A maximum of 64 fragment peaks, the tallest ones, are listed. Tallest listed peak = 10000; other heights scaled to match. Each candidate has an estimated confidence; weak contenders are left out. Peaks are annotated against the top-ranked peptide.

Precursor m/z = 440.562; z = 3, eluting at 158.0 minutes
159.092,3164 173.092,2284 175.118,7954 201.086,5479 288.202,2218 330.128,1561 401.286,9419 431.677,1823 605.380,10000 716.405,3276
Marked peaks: [(159.092, "immonium W"), (173.092, "a2"), (175.118, "y1"), (201.086, "b2"), (288.202, "y2"), (330.128, "b3"), (401.286, "y3"), (605.380, "y5"), (716.405, "y6-NH3")]
Peptide candidates:
1. AEEWAQGFLLR, 0.98
Molecular formula: C61H90N16O17 | Theoretical neutral mass: 1318.6670 Da | Protein: Probable porin (PA3038, Q9HZH0) | Precursor neutral mass: 1318.664 Da | Order not fixed by the main ion series: A1-E2, W4-Q6, G7-F8

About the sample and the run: Origin (species): Pseudomonas aeruginosa PAO1. Enzyme used for proteolysis: trypsin. The spectra were recorded on Q Exactive.